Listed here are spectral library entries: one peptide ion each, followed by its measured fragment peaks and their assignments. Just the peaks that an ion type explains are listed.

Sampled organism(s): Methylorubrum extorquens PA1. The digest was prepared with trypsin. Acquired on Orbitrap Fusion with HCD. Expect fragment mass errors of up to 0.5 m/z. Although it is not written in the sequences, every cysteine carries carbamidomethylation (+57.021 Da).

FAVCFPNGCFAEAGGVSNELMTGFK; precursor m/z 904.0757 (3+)
120.1	100	imm(F)
129.2	41	y1-H2O
147.1	21	y1
191.1	22	a2
219.1	59	b2
318.1	37	b3
351.1	35	y3
452.2	60	y4
478.2	27	b4
583.4	86	y5
625.2	80	b5
886.5	24	b17^2+
1026.6	72	y9
1027.6	59	y9 M+1
1043.6	38	y20^2+
1053.5	32	b9
1054.5	27	b9 M+1
1183.5	27	b10-NH3
1239.7	72	y12
Confidence: firm, 99%

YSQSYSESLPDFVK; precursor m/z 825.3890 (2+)
147.2	16	y1
223.1	17	a2
246.1	8	y2
251.1	24	b2
361.1	31	b3-H2O
379.0	15	b3
393.1	17	y3
448.2	39	b4-H2O
466.1	19	b4
587.3	15	y5-H2O
601.3	7	a5
605.3	85	y5
606.4	21	y5 M+1
611.3	16	b5-H2O
691.5	48	y12-H2O^2+
718.4	19	y6
805.5	36	y7
806.5	7	y7 M+1
916.5	13	y8-H2O
934.5	18	y8
1021.7	100	y9
1022.7	19	y9 M+1
1045.4	9	b9
1184.6	25	y10
1185.7	7	y10 M+1
1253.7	10	y11-H2O
1271.7	28	y11
1272.7	16	y11 M+1
Confidence: firm, 99%

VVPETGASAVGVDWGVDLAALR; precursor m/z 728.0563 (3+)
159.1	79	imm(W)
171.2	30	a2
175.0	30	y1
199.2	25	b2
359.2	64	y3
360.0	13	y3 M+1
430.3	55	y4
525.3	13	y5-H2O or b12-H2O^2+
543.4	69	y5
544.3	25	y5 M+1
636.5	29	y12^2+
658.5	70	y6
659.4	25	y6 M+1
713.5	23	b15^2+ or a8
723.4	19	b8-H2O
757.4	33	y7
814.6	100	y8
815.6	57	y8 M+1
911.6	13	b10
1000.6	35	y9
1001.6	25	y9 M+1
1115.7	21	y10
1271.7	15	y12
Confidence: firm, 99%